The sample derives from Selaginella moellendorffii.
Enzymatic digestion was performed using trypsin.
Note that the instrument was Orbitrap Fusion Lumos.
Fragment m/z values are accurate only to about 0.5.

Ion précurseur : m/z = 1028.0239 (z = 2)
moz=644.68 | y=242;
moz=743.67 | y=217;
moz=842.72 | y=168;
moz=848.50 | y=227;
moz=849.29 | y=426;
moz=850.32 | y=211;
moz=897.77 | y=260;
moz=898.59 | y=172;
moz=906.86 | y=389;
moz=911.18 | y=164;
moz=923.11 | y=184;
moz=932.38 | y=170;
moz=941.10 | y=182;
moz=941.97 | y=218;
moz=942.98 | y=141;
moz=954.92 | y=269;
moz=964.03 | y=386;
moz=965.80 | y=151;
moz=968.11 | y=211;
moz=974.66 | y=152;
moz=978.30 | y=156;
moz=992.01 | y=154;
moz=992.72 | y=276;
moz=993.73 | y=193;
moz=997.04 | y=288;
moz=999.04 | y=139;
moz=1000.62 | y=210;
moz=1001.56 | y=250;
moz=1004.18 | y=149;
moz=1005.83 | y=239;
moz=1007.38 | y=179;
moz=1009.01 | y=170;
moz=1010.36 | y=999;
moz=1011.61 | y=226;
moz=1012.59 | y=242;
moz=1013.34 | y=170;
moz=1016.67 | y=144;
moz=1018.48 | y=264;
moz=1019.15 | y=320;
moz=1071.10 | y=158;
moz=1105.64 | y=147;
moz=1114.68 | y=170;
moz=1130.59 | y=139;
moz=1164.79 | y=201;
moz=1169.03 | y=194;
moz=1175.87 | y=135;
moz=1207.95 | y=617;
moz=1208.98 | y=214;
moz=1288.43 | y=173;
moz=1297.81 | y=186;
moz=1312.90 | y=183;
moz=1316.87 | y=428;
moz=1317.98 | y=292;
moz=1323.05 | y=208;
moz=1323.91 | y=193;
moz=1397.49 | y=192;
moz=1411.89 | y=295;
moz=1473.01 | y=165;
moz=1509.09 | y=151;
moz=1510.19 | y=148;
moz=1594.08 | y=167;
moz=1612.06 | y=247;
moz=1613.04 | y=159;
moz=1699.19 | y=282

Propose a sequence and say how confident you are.
KDDSTWDHEVVVTVSPLK [0.99]

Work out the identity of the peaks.
644.68,y6
743.67,y7
842.72,y8
941.97,y9
1207.95,y11
1323.05,y12
1509.09,y13
849.29,y15²⁺
906.86,y16²⁺
964.03,y17²⁺
848.50,b7
1114.68,b9
1312.90,b11
1411.89,b12
1612.06,b14
1699.19,b15
1594.08,b14-H2O
1019.15,p-H2O²⁺
942.98,y9 iso1
1208.98,y11 iso1
1323.91,y12 iso1
1510.19,y13 iso1
1613.04,b14 iso1

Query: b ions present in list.
b7, b9, b11, b12, b14 and b15.